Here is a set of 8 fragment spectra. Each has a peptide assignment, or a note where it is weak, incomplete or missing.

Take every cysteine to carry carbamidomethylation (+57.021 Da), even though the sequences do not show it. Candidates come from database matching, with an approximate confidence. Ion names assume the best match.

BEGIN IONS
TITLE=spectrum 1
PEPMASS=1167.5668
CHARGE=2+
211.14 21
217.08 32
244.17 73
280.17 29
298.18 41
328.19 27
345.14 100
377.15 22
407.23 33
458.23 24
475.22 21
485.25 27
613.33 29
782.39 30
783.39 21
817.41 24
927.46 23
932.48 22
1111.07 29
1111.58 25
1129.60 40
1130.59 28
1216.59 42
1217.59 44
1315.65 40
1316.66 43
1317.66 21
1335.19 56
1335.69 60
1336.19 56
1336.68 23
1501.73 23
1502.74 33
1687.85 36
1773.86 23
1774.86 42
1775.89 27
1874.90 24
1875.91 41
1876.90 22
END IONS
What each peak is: none made
Proposed sequence: no peptide assigned

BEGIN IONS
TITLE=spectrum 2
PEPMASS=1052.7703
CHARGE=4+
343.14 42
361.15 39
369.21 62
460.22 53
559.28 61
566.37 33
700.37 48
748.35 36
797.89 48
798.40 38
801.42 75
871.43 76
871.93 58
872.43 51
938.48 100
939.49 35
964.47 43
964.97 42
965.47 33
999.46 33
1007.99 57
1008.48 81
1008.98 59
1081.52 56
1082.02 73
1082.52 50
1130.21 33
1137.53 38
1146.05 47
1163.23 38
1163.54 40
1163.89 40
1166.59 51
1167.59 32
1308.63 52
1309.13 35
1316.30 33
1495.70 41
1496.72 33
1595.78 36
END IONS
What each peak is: none made
Proposed sequence: unassigned

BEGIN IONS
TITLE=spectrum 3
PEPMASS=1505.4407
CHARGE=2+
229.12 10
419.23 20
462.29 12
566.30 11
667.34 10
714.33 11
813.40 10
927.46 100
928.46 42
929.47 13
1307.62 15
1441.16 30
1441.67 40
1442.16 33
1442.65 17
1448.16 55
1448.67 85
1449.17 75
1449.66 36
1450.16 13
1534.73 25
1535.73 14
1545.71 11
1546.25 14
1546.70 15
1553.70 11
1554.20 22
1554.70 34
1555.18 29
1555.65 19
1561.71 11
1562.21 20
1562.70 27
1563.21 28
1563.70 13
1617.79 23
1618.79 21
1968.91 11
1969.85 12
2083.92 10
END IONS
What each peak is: none made
Proposed sequence: not identified

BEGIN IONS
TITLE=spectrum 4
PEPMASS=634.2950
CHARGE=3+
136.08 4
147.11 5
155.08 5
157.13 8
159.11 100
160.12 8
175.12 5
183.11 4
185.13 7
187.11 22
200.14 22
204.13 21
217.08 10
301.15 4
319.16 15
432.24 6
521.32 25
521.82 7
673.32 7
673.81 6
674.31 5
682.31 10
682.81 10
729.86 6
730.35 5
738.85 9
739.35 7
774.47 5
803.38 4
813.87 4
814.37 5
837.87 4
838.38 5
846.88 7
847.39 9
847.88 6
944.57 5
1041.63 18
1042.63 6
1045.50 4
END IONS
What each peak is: none made
Proposed sequence: no reliable match

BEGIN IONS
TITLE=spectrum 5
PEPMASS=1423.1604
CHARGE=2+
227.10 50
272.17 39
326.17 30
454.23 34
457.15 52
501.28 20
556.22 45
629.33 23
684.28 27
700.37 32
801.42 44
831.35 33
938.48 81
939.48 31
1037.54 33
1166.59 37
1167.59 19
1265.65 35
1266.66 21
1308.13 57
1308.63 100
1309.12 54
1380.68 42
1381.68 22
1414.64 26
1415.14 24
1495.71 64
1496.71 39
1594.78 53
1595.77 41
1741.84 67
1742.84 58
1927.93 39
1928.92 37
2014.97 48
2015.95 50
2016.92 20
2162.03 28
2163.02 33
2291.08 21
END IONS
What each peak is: none made
Proposed sequence: unidentified

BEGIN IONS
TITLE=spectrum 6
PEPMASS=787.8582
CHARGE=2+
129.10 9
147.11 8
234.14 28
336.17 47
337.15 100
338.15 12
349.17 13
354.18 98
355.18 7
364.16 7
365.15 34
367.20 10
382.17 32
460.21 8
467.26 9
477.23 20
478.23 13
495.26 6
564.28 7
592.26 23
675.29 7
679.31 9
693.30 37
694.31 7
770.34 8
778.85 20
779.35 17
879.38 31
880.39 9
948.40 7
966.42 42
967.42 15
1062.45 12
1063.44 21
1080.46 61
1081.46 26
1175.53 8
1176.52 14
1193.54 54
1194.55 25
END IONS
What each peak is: y1 at 147.11 | y2 at 234.14 | y6^2 at 365.15 | y9 at 1080.46 | y10 at 1193.54 | b3 at 382.17 | b4 at 495.26 | y1-H2O at 129.10 | y9-H2O at 1062.45 | y9-NH3 at 1063.44 | y10-H2O at 1175.53 | y10-NH3 at 1176.52 | b3-H2O at 364.16 | b4-H2O at 477.23 | b6-NH3 at 693.30 | b8-H2O at 966.42 | a3 at 354.18 | a4 at 467.26 | precursor-H2O^2 at 778.85 | b6-NH3 iso1 at 694.31 | y9 iso1 at 1081.46 | y10 iso1 at 1194.55
Proposed sequence: [+42.0106]-S[+79.9663]TALQSHHRSNSK (confidence 90%) or [+42.0106]-ST[+79.9663]ALQSHHRSNSK (confidence 5%)
The peaks do not settle the modification site.
Matched intensity: 63%
Source protein: Cyclin-dependent kinase-like 5 (CDKL5, O76039)
Order not fixed by the main ion series: S1-A3, Q5-H7, H8-N11

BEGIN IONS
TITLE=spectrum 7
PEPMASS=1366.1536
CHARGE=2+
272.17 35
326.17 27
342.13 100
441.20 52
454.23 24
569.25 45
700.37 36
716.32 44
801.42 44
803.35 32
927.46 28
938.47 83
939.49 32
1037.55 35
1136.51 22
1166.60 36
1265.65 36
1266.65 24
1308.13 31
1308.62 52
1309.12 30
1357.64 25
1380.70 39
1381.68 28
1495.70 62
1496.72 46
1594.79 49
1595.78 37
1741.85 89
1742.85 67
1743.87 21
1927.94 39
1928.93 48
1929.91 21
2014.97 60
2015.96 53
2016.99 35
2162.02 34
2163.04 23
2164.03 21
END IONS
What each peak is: none made
Proposed sequence: no confident match

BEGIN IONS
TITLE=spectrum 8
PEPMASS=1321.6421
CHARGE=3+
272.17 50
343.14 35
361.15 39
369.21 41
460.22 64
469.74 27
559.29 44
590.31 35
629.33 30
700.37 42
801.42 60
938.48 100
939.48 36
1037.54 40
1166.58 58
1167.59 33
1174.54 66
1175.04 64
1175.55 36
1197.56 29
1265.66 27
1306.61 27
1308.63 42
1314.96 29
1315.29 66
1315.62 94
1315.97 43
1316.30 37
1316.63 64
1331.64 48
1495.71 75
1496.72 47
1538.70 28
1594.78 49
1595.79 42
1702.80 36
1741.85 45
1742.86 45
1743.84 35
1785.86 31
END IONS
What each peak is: none made
Proposed sequence: none found

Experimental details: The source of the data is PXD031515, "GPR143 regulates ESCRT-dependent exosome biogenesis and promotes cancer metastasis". The sample was sourced from Homo sapiens. MS instrument: Q Exactive. Fragment tolerance: 0.5 m/z.